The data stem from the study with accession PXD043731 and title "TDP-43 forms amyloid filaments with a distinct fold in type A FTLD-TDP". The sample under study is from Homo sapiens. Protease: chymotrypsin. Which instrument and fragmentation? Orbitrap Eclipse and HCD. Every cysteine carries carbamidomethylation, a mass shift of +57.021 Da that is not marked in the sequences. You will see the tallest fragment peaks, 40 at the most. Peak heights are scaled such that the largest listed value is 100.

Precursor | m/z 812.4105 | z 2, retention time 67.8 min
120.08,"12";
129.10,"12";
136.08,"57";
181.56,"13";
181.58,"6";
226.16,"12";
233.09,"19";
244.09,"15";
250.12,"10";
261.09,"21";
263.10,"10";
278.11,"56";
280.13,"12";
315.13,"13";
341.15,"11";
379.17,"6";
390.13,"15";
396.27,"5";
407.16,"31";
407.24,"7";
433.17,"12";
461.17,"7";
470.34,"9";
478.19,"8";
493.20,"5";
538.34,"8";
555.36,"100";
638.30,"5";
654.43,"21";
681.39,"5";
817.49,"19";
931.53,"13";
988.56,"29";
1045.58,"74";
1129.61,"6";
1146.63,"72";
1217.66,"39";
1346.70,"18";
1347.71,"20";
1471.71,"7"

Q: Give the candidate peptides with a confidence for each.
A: YNEATGGNYVPRAVL
Est. probability: 99%

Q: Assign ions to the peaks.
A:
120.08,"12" [?];
129.10,"12" [?];
136.08,"57" [imm(Y)];
181.56,"13" [?];
181.58,"6" [?];
226.16,"12" [?];
233.09,"19" [?];
244.09,"15" [NE internal];
250.12,"10" [a2];
261.09,"21" [b2-NH3];
263.10,"10" [?];
278.11,"56" [b2];
280.13,"12" [?];
315.13,"13" [NEA internal];
341.15,"11" [?];
379.17,"6" [?];
390.13,"15" [b3-NH3];
396.27,"5" [?];
407.16,"31" [b3];
407.24,"7" [?];
433.17,"12" [?];
461.17,"7" [b4-NH3];
470.34,"9" [?];
478.19,"8" [b4];
493.20,"5" [?];
538.34,"8" [y5-NH3];
555.36,"100" [y5];
638.30,"5" [?];
654.43,"21" [y6];
681.39,"5" [?];
817.49,"19" [y7];
931.53,"13" [y8];
988.56,"29" [y9];
1045.58,"74" [y10];
1129.61,"6" [y11-NH3];
1146.63,"72" [y11];
1217.66,"39" [y12];
1346.70,"18" [y13];
1347.71,"20" [y13 iso1];
1471.71,"7" [?]

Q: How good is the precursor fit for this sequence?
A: We calculate m/z 812.4099, so the error is +0.7 ppm.

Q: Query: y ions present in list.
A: y5, y6, y7, y8, y9, y10, y11, y12 and y13.

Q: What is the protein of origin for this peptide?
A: Tubulin beta-4A chain (TUBB4A, P04350), residues 51 to 65.